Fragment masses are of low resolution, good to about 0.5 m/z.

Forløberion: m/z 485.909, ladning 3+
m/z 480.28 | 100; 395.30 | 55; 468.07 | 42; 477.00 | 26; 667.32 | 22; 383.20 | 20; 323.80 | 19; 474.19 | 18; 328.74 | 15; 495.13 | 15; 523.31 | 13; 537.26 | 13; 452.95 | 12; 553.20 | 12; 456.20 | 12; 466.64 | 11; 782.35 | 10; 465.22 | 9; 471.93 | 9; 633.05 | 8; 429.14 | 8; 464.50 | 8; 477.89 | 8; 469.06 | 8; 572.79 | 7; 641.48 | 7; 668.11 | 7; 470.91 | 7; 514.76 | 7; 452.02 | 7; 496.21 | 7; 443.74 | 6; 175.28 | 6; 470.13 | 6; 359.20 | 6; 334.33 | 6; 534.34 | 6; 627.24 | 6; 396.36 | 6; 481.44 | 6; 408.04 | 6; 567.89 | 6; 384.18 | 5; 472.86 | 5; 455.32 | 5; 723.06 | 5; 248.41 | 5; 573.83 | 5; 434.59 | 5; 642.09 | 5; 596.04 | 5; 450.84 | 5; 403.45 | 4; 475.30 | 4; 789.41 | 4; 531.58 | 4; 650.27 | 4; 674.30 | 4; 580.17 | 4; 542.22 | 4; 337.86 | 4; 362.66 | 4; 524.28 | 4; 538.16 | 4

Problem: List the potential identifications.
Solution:
  (+229.16)-FC(+57.02)HDNGIAHR: 0.99

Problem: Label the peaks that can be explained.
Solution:
ion	m/z
y6^2	334.33
y3	383.20
y3 iso1	384.18
b4^2	395.30
b2 or b7^2	537.26
y5	553.20
b8^2	572.79
y6	667.32
b3	674.30
y7	782.35
b4	789.41